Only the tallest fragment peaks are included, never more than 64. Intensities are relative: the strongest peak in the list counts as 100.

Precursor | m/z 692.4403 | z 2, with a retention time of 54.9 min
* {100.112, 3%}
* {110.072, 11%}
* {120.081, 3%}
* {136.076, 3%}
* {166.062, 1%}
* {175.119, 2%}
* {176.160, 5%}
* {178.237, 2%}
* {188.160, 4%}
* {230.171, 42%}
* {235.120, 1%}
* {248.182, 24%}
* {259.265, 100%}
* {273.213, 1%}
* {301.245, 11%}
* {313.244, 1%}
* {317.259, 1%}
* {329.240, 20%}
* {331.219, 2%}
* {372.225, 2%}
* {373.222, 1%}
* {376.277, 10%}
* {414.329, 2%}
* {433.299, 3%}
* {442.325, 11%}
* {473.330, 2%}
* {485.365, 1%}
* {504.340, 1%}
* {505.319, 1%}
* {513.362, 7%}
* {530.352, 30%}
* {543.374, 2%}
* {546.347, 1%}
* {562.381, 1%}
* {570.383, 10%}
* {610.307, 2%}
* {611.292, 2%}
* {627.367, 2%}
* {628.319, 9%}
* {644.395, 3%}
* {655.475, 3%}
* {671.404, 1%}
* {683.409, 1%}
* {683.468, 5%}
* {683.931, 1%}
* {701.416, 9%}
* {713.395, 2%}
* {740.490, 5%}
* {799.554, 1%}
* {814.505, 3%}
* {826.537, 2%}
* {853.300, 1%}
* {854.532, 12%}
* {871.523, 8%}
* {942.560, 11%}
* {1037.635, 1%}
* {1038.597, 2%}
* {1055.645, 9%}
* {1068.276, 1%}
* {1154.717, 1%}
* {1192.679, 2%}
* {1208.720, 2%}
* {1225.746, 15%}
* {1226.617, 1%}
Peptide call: (tmt)-VIAGLGNPGK(tmt)
Certainty: secure
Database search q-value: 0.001; Source protein: Peptidyl-tRNA hydrolase (pth, P37470); Position in protein: 3-12; Protein's organism: Bacillus subtilis
Assigned peaks:
* 376.277 = y1
* 433.299 = y2
* 530.352 = y3
* 644.395 = y4
* 701.416 = y5
* 814.505 = y6
* 871.523 = y7
* 942.560 = y8
* 1055.645 = y9
* 329.240 = b1
* 442.325 = b2
* 513.362 = b3
* 570.383 = b4
* 683.468 = b5
* 740.490 = b6
* 854.532 = b7
* 627.367 = y4-NH3
* 301.245 = a1
* 414.329 = a2
* 485.365 = a3
* 655.475 = a5
* 826.537 = a7
* 683.931 = p-NH3++
* 230.171 = tag ion

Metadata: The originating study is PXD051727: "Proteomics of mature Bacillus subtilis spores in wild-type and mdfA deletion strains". The origin of the sample is Bacillus subtilis PY79. Sample conditions: strain: PY79; material: mature spores; extract: high pH reversed-phase peptide fraction; fraction: 7. Proteins were digested with trypsin. The mass spectrometer used for acquisition was Orbitrap Fusion.